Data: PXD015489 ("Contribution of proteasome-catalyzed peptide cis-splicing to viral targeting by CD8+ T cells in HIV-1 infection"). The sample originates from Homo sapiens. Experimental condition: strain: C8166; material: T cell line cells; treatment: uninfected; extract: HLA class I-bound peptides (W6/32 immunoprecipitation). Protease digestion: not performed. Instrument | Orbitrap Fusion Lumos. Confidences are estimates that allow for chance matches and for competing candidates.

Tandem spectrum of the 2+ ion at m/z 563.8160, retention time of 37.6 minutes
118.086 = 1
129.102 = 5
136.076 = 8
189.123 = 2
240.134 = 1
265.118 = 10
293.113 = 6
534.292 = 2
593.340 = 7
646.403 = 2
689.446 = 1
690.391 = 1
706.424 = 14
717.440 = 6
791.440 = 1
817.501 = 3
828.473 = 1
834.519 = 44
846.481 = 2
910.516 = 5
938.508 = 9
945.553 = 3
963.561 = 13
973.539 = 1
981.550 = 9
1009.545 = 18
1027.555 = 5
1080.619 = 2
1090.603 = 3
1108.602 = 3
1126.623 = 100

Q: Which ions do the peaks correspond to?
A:
118.086	y1+
136.076	imm Y
189.123	y2+
265.118	a2+
293.113	b2+
534.292	b4+
593.340	y5+
690.391	b5+
706.424	y6+
791.440	b6+
834.519	y7+
910.516	a7+
938.508	b7+
945.553	y8-H2O+
963.561	y8+
981.550	a8+
1009.545	b8+
1126.623	precursor+

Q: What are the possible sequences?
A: YEKIRTFAV - firm

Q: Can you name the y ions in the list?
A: y1, y2, y5, y6, y7 and y8.

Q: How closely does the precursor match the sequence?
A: m/z (calc) = 563.8164; error = -0.7 ppm.

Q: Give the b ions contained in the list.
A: b2, b4, b5, b6, b7 and b8.

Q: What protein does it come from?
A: Ubiquitin-like modifier-activating enzyme 5 (UBA5, Q9GZZ9), residues 68 to 76.